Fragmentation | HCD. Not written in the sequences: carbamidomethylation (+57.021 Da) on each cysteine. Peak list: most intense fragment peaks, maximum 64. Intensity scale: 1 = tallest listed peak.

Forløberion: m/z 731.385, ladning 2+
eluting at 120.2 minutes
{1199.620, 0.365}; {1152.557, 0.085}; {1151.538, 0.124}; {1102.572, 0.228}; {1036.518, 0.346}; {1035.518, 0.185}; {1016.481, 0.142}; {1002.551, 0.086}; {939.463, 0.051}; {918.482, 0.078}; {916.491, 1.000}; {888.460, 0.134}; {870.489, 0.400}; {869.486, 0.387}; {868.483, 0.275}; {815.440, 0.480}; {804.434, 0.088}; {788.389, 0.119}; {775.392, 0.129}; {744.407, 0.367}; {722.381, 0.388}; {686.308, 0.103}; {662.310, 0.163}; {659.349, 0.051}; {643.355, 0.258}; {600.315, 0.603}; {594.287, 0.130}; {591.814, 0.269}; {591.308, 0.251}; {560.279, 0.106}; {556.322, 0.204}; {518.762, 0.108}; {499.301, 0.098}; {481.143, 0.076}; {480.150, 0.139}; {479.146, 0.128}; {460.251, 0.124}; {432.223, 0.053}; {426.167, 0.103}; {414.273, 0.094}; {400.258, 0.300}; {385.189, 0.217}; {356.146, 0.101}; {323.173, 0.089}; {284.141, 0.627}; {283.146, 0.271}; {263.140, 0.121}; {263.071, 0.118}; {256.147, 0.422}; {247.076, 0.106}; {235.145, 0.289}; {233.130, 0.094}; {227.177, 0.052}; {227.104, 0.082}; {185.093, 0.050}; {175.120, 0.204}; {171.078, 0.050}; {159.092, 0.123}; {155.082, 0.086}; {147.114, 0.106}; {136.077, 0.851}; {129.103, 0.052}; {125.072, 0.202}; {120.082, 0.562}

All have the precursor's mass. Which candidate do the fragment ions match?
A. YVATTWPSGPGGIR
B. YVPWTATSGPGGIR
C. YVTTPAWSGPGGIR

Choose B, YVPWTATSGPGGIR. Per candidate, the matched b and y ions number 7 for A, 11 for B and 7 for C.

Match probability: 0.99
Annotated peaks: 175.12: y1 | 499.30: y5 | 556.32: y6 | 643.36: y7 | 744.41: y8 | 815.44: y9 | 916.49: y10 | 1102.57: y11 | 1199.62: y12 | 600.32: y12^2 | 263.14: b2 | 591.31: y12-18^2 | 235.15: a2 | 722.38: prec-18^2 | 155.08: internal GP | 256.15: internal PW-28 | 284.14: internal PW | 385.19: internal PWT | 136.08: immonium Y | 159.09: immonium W | 591.81: y12-18^2 isotope